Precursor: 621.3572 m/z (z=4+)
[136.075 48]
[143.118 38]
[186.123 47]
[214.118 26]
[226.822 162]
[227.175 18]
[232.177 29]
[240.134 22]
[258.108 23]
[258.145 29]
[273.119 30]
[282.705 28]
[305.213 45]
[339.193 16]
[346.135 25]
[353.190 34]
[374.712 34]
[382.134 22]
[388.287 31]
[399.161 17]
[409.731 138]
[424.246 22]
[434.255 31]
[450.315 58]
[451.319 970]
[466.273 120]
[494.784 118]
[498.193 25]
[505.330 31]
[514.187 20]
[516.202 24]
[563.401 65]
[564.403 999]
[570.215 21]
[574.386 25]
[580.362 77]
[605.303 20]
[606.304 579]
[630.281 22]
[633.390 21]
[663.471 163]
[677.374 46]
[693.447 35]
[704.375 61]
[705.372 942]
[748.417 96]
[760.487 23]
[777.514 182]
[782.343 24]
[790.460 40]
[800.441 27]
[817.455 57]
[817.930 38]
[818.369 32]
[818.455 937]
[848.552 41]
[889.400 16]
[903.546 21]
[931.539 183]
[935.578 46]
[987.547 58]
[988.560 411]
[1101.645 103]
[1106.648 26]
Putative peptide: [TMTpro]-EGDVLLGISTSGNSANVIK[TMTpro]
Assignment confidence: 99%
Modifications: a TMTpro tag on the N-terminus and a TMTpro tag on K19
Molecular formula: C95[13C]14H186N24[15N]4O36
Calculated mass: 2481.3936 Da
Precursor error: +2.5 ppm
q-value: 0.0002
Observed mass: 2481.400 Da
Labelled peaks:
y1 +K[TMTpro]	451.319
y2 +I	564.403
y2 2+	282.705
y3 +V	663.471
y4 +N	777.514
y5 +A	848.552
y6 +S	935.578
y8 +GN	1106.648
b1 +[TMTpro]-E	434.255
b3 +GD	606.304
b4 +V	705.372
b5 +L	818.455
b6 +L	931.539
b7 +G	988.560
b8 +I	1101.645
y4-NH3	760.487
b5-H2O	800.441
a4	677.374
a5	790.460
a6	903.546
int. NV-CO	186.123
int. NV	214.118
int. LL	227.175
int. GIS-H2O	240.134
int. GIS	258.145
int. NSA	273.119
int. SGNS	346.135
whole tag	305.213

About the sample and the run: Protease: trypsin. Acquisition was done on Orbitrap Fusion Lumos.